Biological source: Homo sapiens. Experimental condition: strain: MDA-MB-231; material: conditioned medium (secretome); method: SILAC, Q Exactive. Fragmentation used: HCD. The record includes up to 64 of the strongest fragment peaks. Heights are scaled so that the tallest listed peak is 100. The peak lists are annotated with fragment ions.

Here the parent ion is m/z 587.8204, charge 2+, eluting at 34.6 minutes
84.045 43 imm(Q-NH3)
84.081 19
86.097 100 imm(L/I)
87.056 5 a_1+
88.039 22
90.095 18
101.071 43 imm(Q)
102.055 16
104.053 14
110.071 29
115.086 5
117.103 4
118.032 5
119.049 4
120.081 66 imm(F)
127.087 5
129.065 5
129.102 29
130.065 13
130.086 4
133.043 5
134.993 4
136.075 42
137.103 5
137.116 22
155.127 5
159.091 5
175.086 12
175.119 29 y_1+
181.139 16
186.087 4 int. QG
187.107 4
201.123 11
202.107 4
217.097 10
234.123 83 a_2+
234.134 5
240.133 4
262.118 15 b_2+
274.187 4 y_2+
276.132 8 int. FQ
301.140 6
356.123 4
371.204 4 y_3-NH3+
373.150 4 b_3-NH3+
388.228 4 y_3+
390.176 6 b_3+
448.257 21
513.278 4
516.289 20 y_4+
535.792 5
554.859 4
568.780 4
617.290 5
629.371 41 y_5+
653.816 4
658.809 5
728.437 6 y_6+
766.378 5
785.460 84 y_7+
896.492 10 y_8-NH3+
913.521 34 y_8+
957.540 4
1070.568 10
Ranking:
  NFQGVLQNVR (99%)
PTMs: none
Elemental formula: C51H83N17O15
Precursor error: +0.7 ppm
Protein match: Thrombospondin-1 (THBS1, P07996)
Location: 207-216